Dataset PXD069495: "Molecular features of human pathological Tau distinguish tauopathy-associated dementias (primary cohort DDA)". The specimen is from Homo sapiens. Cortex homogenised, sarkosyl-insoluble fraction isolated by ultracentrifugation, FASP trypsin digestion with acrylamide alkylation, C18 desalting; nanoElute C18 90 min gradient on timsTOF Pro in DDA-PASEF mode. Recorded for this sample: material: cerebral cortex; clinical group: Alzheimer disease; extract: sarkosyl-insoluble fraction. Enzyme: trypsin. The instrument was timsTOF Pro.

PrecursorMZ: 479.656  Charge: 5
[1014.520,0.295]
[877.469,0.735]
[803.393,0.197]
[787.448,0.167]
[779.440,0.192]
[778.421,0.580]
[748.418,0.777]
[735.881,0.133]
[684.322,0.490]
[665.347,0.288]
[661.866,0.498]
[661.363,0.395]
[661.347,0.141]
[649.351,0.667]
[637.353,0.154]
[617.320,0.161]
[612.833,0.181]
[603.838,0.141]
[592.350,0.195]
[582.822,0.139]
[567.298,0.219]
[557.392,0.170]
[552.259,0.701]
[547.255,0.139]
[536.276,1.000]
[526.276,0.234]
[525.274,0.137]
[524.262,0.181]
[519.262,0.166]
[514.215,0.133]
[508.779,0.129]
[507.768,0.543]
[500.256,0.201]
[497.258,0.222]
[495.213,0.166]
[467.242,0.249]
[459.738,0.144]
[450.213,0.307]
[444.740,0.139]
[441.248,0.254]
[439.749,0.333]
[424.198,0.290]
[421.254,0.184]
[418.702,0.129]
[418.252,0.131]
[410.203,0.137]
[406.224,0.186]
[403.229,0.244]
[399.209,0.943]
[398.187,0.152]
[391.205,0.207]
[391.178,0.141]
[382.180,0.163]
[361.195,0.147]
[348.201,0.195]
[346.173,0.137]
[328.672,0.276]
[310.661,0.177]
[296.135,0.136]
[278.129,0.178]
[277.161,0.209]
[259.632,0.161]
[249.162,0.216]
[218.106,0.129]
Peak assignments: {"536.276": "y(4)", "399.209": "y(3)", "748.418": "y(6)", "877.469": "y(7)", "552.259": "int(PGPHY)", "649.351": "y(5)", "507.768": "y(8)^2+", "661.866": "y(11)^2+ M+1", "684.322": "b(7)", "661.363": "y(11)^2+", "450.213": "b(5)", "1014.520": "y(8)", "424.198": "b(8)^2+", "441.248": "y(11)^3+", "348.201": "int(PIH)", "612.833": "y(10)^2+", "278.129": "b(3)-18", "382.180": "y(3)-17", "259.632": "y(4)-18^2+", "603.838": "y(10)-18^2+", "547.255": "b(6)", "296.135": "b(3)"}
Matches: {"ASHPGPHYLLPPIHEVIHSHR": "very strong"}
Mods: none | Theoretical neutral mass: 2393.2505 Da | Matched intensity: 54% | Backbone bonds with an ion: 13 of 20 | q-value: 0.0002